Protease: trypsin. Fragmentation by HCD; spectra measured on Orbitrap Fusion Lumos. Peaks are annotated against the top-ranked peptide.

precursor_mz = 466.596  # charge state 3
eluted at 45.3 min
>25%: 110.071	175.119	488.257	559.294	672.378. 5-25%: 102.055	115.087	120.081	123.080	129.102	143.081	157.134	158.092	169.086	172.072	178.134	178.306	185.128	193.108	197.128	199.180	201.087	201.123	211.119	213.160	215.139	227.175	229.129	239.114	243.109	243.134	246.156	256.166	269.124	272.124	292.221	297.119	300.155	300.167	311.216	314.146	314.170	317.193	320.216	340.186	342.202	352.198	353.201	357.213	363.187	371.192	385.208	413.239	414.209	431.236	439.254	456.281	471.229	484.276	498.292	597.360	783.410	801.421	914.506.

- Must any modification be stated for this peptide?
  No.

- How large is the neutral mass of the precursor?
  First m/z − 1.00728, then × 3: 1396.766 Da.

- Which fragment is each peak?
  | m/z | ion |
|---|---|
| 175.119 | y1+ +R |
| 246.156 | y2+ +A |
| 317.193 | y3+ +A |
| 431.236 | y4+ +N |
| 488.257 | y5+ +G |
| 559.294 | y6+ +A |
| 672.378 | y7+ +L |
| 801.421 | y8+ +E |
| 914.506 | y9+ +L |
| 185.128 | b2+ +LA |
| 256.166 | b3+ +A |
| 385.208 | b4+ +E |
| 484.276 | b5+ +V |
| 597.360 | b6+ +L |
| 158.092 | y1-NH3+ |
| 229.129 | y2-NH3+ |
| 300.167 | y3-NH3+ |
| 414.209 | y4-NH3+ |
| 471.229 | y5-NH3+ |
| 783.410 | y8-H2O+ |
| 157.134 | a2+ |
| 357.213 | a4+ |
| 456.281 | a5+ |
| 115.087 | int. AA-CO |
| 143.081 | int. AA |
| 172.072 | int. GN |
| 201.087 | int. AE |
| 213.160 | int. VL |
| 215.139 | int. LE-CO |
| 243.109 | int. AGN |
| 243.134 | int. LE |
| 272.124 | int. AAE |
| 300.155 | int. AEV |
| 314.146 | int. AGNA |
| 314.170 | int. ELA |
| 342.202 | int. EVL |
| 371.192 | int. AAEV |
| 413.239 | int. AEVL |
| 102.055 | immonium E |

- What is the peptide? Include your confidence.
  LAAEVLELAGNAAR (99%)

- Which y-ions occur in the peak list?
  y1, y2, y3, y4, y5, y6, y7, y8 and y9.

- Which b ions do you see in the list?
  b2, b3, b4, b5 and b6.

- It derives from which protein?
  Histone H2A (O3P69_012350, A0AAW0SD18), residues 81 to 94; it is shared, with other genes numbering 5.